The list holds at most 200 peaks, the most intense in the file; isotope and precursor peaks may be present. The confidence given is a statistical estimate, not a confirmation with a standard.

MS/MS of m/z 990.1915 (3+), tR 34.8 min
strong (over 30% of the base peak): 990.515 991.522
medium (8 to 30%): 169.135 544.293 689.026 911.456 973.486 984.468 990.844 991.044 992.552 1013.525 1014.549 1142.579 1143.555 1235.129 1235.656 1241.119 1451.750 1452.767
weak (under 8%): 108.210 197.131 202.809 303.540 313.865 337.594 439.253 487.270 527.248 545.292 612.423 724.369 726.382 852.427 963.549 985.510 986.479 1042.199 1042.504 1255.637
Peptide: ANPRPLWGVPVDQSPVIEGGNLQGPWGK
Confidence: low
Other possibilities: n/a
Neutral mass: 2967.553 Da
Marked peaks: b_4 439.253, y_4 487.270, int. PVDQS 527.248, y_5 544.293, y_5 iso1 545.292, y_14²⁺ 726.382, y_10 1013.525, y_11 1142.579, y_12 1255.637, y_14 1451.750

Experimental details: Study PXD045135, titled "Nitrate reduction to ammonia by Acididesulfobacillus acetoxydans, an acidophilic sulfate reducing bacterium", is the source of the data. Organism(s): Acididesulfobacillus acetoxydans. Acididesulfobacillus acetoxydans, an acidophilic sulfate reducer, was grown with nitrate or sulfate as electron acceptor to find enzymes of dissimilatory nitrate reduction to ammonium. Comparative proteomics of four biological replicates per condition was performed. Sample conditions: strain: DSM 29876; material: cells; medium: anoxic basal medium with glycerol and yeast extract; time: mid-exponential phase; treatment: nitrate as electron acceptor (20 mM nitrate). Digested with trypsin. Note that the data were acquired on Orbitrap Exploris 480 with HCD fragmentation.